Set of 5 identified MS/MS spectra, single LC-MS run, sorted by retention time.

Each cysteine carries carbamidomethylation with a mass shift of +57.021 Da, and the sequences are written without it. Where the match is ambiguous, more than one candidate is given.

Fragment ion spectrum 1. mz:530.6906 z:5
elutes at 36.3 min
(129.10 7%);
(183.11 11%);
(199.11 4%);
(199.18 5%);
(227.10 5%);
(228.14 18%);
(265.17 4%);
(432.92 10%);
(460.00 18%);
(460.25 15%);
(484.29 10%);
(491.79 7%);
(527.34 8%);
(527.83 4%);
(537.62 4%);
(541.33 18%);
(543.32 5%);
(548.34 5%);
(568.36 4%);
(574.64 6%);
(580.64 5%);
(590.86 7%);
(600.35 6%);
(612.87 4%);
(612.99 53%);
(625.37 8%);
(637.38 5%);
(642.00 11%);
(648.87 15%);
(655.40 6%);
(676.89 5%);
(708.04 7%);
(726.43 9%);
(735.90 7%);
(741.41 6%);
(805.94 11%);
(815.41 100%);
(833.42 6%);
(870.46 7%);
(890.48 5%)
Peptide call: KRILGSASPEEEQEKPILDRPTR, 90%
Formula: C113H193N35O38; Monoisotopic mass: 2648.4246 Da; Mass error: -3.0 ppm; From protein: SUZ RNA-binding domain-containing (SZRD1, Q7Z422); Residues the ladder does not order: K1-A7, P16-D19, R20-R23
Labelled peaks: 612.99: y(15)+++; 642.00: y(16)+++; 805.94: y(13)++; 484.29: y(8)++; 870.46: y(14)++; 741.41: y(12)++; 580.64: y(14)+++; 676.89: y(11)++; 548.34: y(9)++; 537.62: y(13)+++; 265.17: y(4)++; 612.87: y(10)++

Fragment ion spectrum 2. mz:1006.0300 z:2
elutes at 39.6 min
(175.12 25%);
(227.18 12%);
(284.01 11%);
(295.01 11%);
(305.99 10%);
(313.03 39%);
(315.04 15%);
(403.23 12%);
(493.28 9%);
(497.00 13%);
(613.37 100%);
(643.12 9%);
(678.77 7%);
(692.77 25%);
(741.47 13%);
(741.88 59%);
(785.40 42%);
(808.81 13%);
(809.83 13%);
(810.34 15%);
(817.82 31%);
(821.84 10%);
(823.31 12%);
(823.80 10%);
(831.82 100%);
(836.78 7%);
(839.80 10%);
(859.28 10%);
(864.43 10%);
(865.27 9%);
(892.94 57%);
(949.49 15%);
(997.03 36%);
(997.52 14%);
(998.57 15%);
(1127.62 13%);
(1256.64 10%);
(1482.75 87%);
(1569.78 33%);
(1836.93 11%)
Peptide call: ILGSASPEEEQEKPILDR, 99%
Formula: C86H143N23O32; Monoisotopic mass: 2010.0269 Da; Mass error: +9.2 ppm; From protein: SUZ RNA-binding domain-containing (SZRD1, Q7Z422); Residues the ladder does not order: S4-A5, P7-E8, Q11-E12, P14-I15, L16-D17
Labelled peaks: 613.37: y(5)+; 1482.75: y(12)+; 741.88: y(12)++; 892.94: y(16)++; 785.40: y(13)++; 997.03: precursor-H2O++; 1569.78: y(13)+; 175.12: y(1)+; 949.49: y(17)++; 998.57: y(8)+; 997.52: precursor-NH3++; 1127.62: y(9)+; 741.47: y(6)+; 227.18: b(2)+; 403.23: y(3)+; 1836.93: b(17)+; 864.43: y(15)++; 1256.64: y(10)+

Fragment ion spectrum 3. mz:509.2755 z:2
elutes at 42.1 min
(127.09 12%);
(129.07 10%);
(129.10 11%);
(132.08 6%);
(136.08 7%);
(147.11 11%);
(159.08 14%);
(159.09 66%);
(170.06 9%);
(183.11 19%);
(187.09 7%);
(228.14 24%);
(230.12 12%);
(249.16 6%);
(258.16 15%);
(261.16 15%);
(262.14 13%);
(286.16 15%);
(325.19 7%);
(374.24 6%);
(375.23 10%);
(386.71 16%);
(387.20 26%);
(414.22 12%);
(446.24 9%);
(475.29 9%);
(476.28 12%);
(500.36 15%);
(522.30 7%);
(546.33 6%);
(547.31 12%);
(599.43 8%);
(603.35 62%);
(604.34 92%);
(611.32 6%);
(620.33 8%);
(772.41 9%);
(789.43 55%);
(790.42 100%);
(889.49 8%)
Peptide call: GAVWGATLN[Deamidated]K, 99%
Formula: C46H72N12O14; Monoisotopic mass: 1016.5291 Da; Mass error: +7.2 ppm; From protein: Serine-threonine kinase receptor-associated protein (STRAP, Q9Y3F4); Residues the ladder does not order: G1-A2
Labelled peaks: 790.42: y(7)+; 604.34: y(6)+; 159.09: W immonium; 387.20: y(7)-NH3++; 228.14: b(3)+; 386.71: y(7)-H2O++; 286.16: int VW; 258.16: int VW-CO; 262.14: y(2)+; 414.22: b(4)+; 547.31: y(5)+; 476.28: y(4)+; 230.12: int GAT; 147.11: y(1)+; 129.10: y(1)-H2O+; 129.07: b(2)+; 375.23: y(3)+; 772.41: y(7)-H2O+; 889.49: y(8)+

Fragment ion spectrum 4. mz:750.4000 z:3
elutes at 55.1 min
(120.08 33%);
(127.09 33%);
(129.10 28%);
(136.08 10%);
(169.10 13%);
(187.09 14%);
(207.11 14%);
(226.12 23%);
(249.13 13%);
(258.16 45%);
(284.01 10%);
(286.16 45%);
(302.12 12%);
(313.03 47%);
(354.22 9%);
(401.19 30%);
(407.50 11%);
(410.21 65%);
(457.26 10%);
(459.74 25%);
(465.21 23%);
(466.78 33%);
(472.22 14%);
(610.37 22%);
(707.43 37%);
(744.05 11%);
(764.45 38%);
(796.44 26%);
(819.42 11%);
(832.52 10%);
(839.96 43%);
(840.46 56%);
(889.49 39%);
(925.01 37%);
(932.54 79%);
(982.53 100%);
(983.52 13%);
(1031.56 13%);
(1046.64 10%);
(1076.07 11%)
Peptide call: VWDAVSGDELMTLAHKHIVK, 90%
Formula: C101H161N27O29S; Monoisotopic mass: 2248.1674 Da; Mass error: +4.8 ppm; From protein: Serine-threonine kinase receptor-associated protein (STRAP, Q9Y3F4); Residues the ladder does not order: V1-W2, G7-M11, T12-L13, A14-K20
Labelled peaks: 982.53: y(18)++; 840.46: y(15)++ iso1; 258.16: a(2)+; 286.16: b(2)+; 839.96: y(15)++; 889.49: y(16)++; 925.01: y(17)++; 401.19: b(3)+; 129.10: y(1)-H2O+; 796.44: y(14)++; 472.22: b(4)+; 832.52: y(7)+; 1046.64: y(9)+

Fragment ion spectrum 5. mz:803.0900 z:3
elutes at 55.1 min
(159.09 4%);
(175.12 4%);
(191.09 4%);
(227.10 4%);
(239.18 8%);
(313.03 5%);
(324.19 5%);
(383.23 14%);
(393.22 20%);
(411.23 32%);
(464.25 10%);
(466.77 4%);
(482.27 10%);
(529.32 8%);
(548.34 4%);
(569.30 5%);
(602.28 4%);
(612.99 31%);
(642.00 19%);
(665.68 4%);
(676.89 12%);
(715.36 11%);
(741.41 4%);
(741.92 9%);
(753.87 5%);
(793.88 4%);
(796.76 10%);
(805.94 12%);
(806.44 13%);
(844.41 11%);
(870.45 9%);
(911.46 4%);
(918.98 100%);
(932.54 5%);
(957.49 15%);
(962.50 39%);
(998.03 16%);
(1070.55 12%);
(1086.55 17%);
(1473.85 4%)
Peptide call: [Acetyl]-ILGSASPEEEQEKPILDRPTR, 99%
Formula: C103H171N29O37; Monoisotopic mass: 2406.2391 Da; Mass error: +3.8 ppm; From protein: SUZ RNA-binding domain-containing (SZRD1, Q7Z422); Residues the ladder does not order: I1-S4, P7-E8, Q11-E12, K13-D17, R18-T20
Labelled peaks: 918.98: y(15)++; 962.50: y(16)++; 998.03: y(17)++; 806.44: y(13)++ iso1; 676.89: y(11)++; 805.94: y(13)++; 529.32: y(4)+; 175.12: y(1)+; 741.41: y(12)++; 548.34: y(9)++; 227.10: int PE

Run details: organism=Homo sapiens. The sample was digested using trypsin. Fragmented using HCD.